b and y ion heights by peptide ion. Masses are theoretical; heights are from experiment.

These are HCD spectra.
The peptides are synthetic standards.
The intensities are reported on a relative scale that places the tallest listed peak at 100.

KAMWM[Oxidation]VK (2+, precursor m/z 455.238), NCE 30
• 147.113 → 100.0 <y1>,
• 200.139 → 15.1 <b2>,
• 246.181 → 26.0 <y2>,
• 331.180 → 9.7 <b3>,
• 393.217 → 29.9 <y3>,
• 517.259 → 5.4 <b4>,
• 579.296 → 30.7 <y4>,
• 664.295 → 16.9 <b5>,
• 710.336 → 68.4 <y5>,
• 763.363 → 16.3 <b6>,
• 781.374 → 93.6 <y6>

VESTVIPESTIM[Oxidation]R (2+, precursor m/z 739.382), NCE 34
• 175.119 → 21.3 <y1>,
• 229.118 → 47.5 <b2>,
• 316.150 → 10.0 <b3>,
• 417.198 → 17.0 <b4>,
• 425.210 → 8.1 <y7++>,
• 435.238 → 2.9 <y3>,
• 516.266 → 7.0 <b5>,
• 623.318 → 9.7 <y5>,
• 752.361 → 2.9 <y6>,
• 849.413 → 100.0 <y7>,
• 962.498 → 32.0 <y8>,
• 1061.566 → 9.2 <y9>,
• 1162.614 → 2.6 <y10>,
• 1249.646 → 7.1 <y11>

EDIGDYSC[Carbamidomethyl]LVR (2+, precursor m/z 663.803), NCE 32
• 175.119 → 28.4 <y1>,
• 245.077 → 81.6 <b2>,
• 274.187 → 15.6 <y2>,
• 358.161 → 3.5 <b3>,
• 387.271 → 9.8 <y3>,
• 399.202 → 1.2 <y6++>,
• 415.182 → 1.0 <b4>,
• 530.209 → 1.1 <b5>,
• 541.769 → 2.2 <y9++>,
• 547.302 → 14.9 <y4>,
• 634.334 → 49.4 <y5>,
• 693.273 → 1.5 <b6>,
• 797.397 → 55.1 <y6>,
• 912.424 → 28.7 <y7>,
• 969.446 → 100.0 <y8>,
• 1082.530 → 13.8 <y9>,
• 1197.557 → 1.6 <y10>

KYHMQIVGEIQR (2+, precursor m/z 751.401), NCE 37
• 175.119 → 30.4 <y1>,
• 292.166 → 7.8 <b2>,
• 303.178 → 4.7 <y2>,
• 416.262 → 18.3 <y3>,
• 429.224 → 13.3 <b3>,
• 545.304 → 3.3 <y4>,
• 602.326 → 27.1 <y5>,
• 605.822 → 17.2 <y10++>,
• 688.324 → 5.2 <b5>,
• 701.394 → 43.9 <y6>,
• 801.408 → 3.6 <b6>,
• 814.478 → 41.2 <y7>,
• 900.476 → 4.3 <b7>,
• 942.537 → 81.0 <y8>,
• 1073.577 → 100.0 <y9>,
• 1086.540 → 3.0 <b9>,
• 1210.636 → 20.8 <y10>,
• 1373.699 → 8.9 <y11>

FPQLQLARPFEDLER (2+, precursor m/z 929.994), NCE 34
• 175.119 → 67.8 <y1>,
• 245.128 → 8.0 <b2>,
• 304.162 → 4.9 <y2>,
• 373.187 → 15.3 <b3>,
• 417.246 → 100.0 <y3>,
• 486.271 → 10.8 <b4>,
• 532.273 → 20.6 <y4>,
• 566.791 → 1.0 <y9++>,
• 614.330 → 7.9 <b5>,
• 623.333 → 2.2 <y10++>,
• 661.315 → 2.5 <y5>,
• 664.362 → 1.0 <b11++>,
• 687.362 → 3.2 <y11++>,
• 721.875 → 6.1 <b12++>,
• 727.414 → 4.7 <b6>,
• 743.904 → 5.8 <y12++>,
• 778.417 → 1.3 <b13++>,
• 798.451 → 2.7 <b7>,
• 807.934 → 4.8 <y13++>,
• 842.938 → 3.6 <b14++>,
• 856.460 → 15.3 <y14++>,
• 905.436 → 40.2 <y7>,
• 954.552 → 18.4 <b8>,
• 1061.537 → 1.1 <y8>,
• 1132.575 → 1.7 <y9>,
• 1327.716 → 10.1 <b11>,
• 1442.743 → 53.3 <b12>,
• 1555.827 → 3.6 <b13>,
• 1684.869 → 16.9 <b14>

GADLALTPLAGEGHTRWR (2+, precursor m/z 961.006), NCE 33
• 129.066 → 3.1 <b2>,
• 175.119 → 26.9 <y1>,
• 244.093 → 33.1 <b3>,
• 357.177 → 19.7 <b4>,
• 361.198 → 10.9 <y2>,
• 428.214 → 37.3 <b5>,
• 541.298 → 10.2 <b6>,
• 618.347 → 3.2 <y4>,
• 640.336 → 33.2 <y11++>,
• 642.346 → 8.9 <b7>,
• 690.860 → 10.5 <y12++>,
• 739.398 → 2.6 <b8>,
• 747.402 → 9.1 <y13++>,
• 755.406 → 2.1 <y5>,
• 782.921 → 9.7 <y14++>,
• 812.427 → 19.9 <y6>,
• 839.463 → 100.0 <y15++>,
• 896.976 → 7.5 <y16++>,
• 941.470 → 2.1 <y7>,
• 998.492 → 5.7 <y8>,
• 1069.529 → 4.1 <y9>,
• 1279.665 → 27.1 <y11>,
• 1380.713 → 9.8 <y12>,
• 1493.797 → 3.9 <y13>,
• 1560.813 → 2.0 <b16>

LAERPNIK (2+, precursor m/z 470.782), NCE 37
• 147.113 → 40.6 <y1>,
• 185.128 → 20.5 <b2>,
• 260.197 → 10.1 <y2>,
• 284.166 → 1.8 <b5++>,
• 314.171 → 1.3 <b3>,
• 314.200 → 1.3 <y5++>,
• 341.188 → 6.6 <b6++>,
• 374.240 → 3.0 <y3>,
• 414.240 → 14.9 <y7++>,
• 470.272 → 19.0 <b4>,
• 471.293 → 31.9 <y4>,
• 567.325 → 2.0 <b5>,
• 627.394 → 10.0 <y5>,
• 681.368 → 100.0 <b6>,
• 756.436 → 43.4 <y6>,
• 794.452 → 10.0 <b7>,
• 827.473 → 89.6 <y7>

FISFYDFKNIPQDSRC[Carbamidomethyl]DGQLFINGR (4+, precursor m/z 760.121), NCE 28
• 175.119 → 2.6 <y1>,
• 261.160 → 24.3 <b2>,
• 346.183 → 12.3 <y3>,
• 348.192 → 6.8 <b3>,
• 459.267 → 5.7 <y4>,
• 581.782 → 1.5 <b9++>,
• 588.281 → 14.8 <y15+++>,
• 606.336 → 7.7 <y5>,
• 711.849 → 15.7 <y12++>,
• 750.880 → 4.2 <b12++>,
• 755.711 → 7.4 <y19+++>,
• 769.362 → 5.1 <y13++>,
• 794.054 → 5.0 <y20+++>,
• 833.392 → 2.5 <y14++>,
• 848.408 → 16.4 <y21+++>,
• 881.918 → 53.5 <y15++>,
• 897.431 → 12.3 <y22+++>,
• 898.100 → 14.6 <b22+++>,
• 904.500 → 4.9 <y8>,
• 926.442 → 100.0 <y23+++>,
• 938.460 → 6.5 <y16++>,
• 964.136 → 3.1 <y24+++>,
• 995.482 → 8.4 <y17++>,
• 1048.514 → 3.7 <b8>,
• 1059.529 → 2.8 <y18++>,
• 1133.063 → 3.2 <y19++>,
• 1162.557 → 4.5 <b9>,
• 1190.577 → 2.8 <y20++>,
• 1275.641 → 3.9 <b10>

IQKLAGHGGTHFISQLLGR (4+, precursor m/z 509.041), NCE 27
• 175.119 → 4.4 <y1>,
• 229.658 → 2.4 <y4++>,
• 232.140 → 9.0 <y2>,
• 242.150 → 24.5 <b2>,
• 337.203 → 3.0 <y6++>,
• 345.224 → 25.0 <y3>,
• 367.537 → 7.6 <b11+++>,
• 370.245 → 2.9 <b3>,
• 374.727 → 7.4 <b7++>,
• 393.745 → 3.1 <y7++>,
• 416.560 → 27.5 <b12+++>,
• 454.254 → 9.8 <b13+++>,
• 458.309 → 24.2 <y4>,
• 474.925 → 2.7 <y13+++>,
• 483.265 → 4.4 <b14+++>,
• 493.932 → 2.8 <y14+++>,
• 517.611 → 5.3 <y15+++>,
• 525.951 → 4.3 <b15+++>,
• 535.809 → 2.8 <y9++>,
• 550.802 → 62.6 <b11++>,
• 555.306 → 13.3 <y16+++>,
• 586.367 → 16.5 <y5>,
• 598.004 → 72.9 <y17+++>,
• 614.844 → 3.9 <y11++>,
• 624.336 → 29.0 <b12++>,
• 640.690 → 14.6 <y18+++>,
• 643.354 → 21.4 <y12++>,
• 673.399 → 100.0 <y6>,
• 680.878 → 5.3 <b13++>,
• 711.884 → 6.1 <y13++>,
• 724.394 → 6.7 <b14++>,
• 740.394 → 8.3 <y14++>,
• 775.913 → 12.4 <y15++>,
• 786.483 → 30.0 <y7>,
• 788.423 → 8.6 <b15++>,
• 832.455 → 10.0 <y16++>,
• 933.552 → 8.7 <y8>

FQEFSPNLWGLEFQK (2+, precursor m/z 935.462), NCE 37
• 147.113 → 6.3 <y1>,
• 275.171 → 11.0 <y2>,
• 276.134 → 100.0 <b2>,
• 405.177 → 39.0 <b3>,
• 422.240 → 25.3 <y3>,
• 551.282 → 24.9 <y4>,
• 639.277 → 1.2 <b5>,
• 664.366 → 12.2 <y5>,
• 721.388 → 44.9 <y6>,
• 907.467 → 23.9 <y7>,
• 1020.551 → 6.8 <y8>,
• 1134.594 → 4.4 <y9>,
• 1231.647 → 19.6 <y10>,
• 1318.679 → 6.6 <y11>,
• 1465.747 → 2.7 <y12>,
• 1594.790 → 1.9 <y13>

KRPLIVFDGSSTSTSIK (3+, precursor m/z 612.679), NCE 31
• 147.113 → 17.2 <y1>,
• 248.174 → 2.0 <b4++>,
• 260.197 → 8.7 <y2>,
• 285.203 → 13.6 <b2>,
• 304.716 → 24.3 <b5++>,
• 347.229 → 12.9 <y3>,
• 354.250 → 33.9 <b6++>,
• 427.784 → 9.7 <b7++>,
• 448.277 → 14.7 <y4>,
• 485.298 → 23.7 <b8++>,
• 495.340 → 24.5 <b4>,
• 513.808 → 4.6 <b9++>,
• 535.309 → 27.8 <y5>,
• 557.324 → 3.1 <b10++>,
• 565.272 → 5.5 <y11++>,
• 608.424 → 100.0 <b5>,
• 636.356 → 37.9 <y6>,
• 671.348 → 2.1 <y13++>,
• 707.493 → 93.0 <b6>,
• 723.388 → 58.3 <y7>,
• 810.420 → 31.6 <y8>,
• 854.561 → 12.9 <b7>,
• 867.442 → 89.7 <y9>,
• 969.588 → 11.4 <b8>,
• 982.469 → 88.3 <y10>,
• 1026.609 → 5.6 <b9>,
• 1129.537 → 41.9 <y11>,
• 1228.606 → 4.2 <y12>

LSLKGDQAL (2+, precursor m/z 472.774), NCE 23
• 132.102 → 63.0 <y1>,
• 201.123 → 26.4 <b2>,
• 203.139 → 31.0 <y2>,
• 371.708 → 36.3 <b7++>,
• 407.227 → 36.9 <b8++>,
• 416.232 → 2.1 <y8++>,
• 442.302 → 3.8 <b4>,
• 614.351 → 8.7 <b6>,
• 631.341 → 11.1 <y6>,
• 742.409 → 84.5 <b7>,
• 744.425 → 33.9 <y7>,
• 813.446 → 100.0 <b8>,
• 831.457 → 40.0 <y8>

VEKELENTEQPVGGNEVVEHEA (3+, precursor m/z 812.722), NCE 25
• 229.118 → 11.7 <b2>,
• 356.156 → 17.8 <y3>,
• 357.213 → 2.7 <b3>,
• 472.240 → 2.7 <b8++>,
• 485.199 → 14.4 <y4>,
• 486.256 → 6.3 <b4>,
• 520.736 → 1.8 <y10++>,
• 536.761 → 11.2 <b9++>,
• 570.270 → 2.4 <y11++>,
• 584.267 → 24.5 <y5>,
• 599.340 → 11.0 <b5>,
• 600.791 → 14.7 <b10++>,
• 618.796 → 100.0 <y12++>,
• 649.317 → 7.7 <b11++>,
• 682.826 → 4.8 <y13++>,
• 683.336 → 16.7 <y6>,
• 698.851 → 1.8 <b12++>,
• 728.383 → 16.3 <b6>,
• 812.378 → 11.5 <y7>,
• 812.894 → 5.8 <b15++>,
• 842.425 → 7.4 <b7>,
• 919.414 → 2.0 <y17++>,
• 926.421 → 9.9 <y8>,
• 943.473 → 8.7 <b8>,
• 983.443 → 16.5 <y9>,
• 1040.464 → 91.6 <y10>,
• 1040.477 → 91.6 <y19++>,
• 1072.516 → 18.1 <b9>,
• 1104.524 → 2.8 <y20++>,
• 1139.533 → 17.0 <y11>,
• 1200.574 → 42.7 <b10>,
• 1236.585 → 80.0 <y12>,
• 1364.644 → 2.5 <y13>,
• 1396.695 → 1.8 <b12>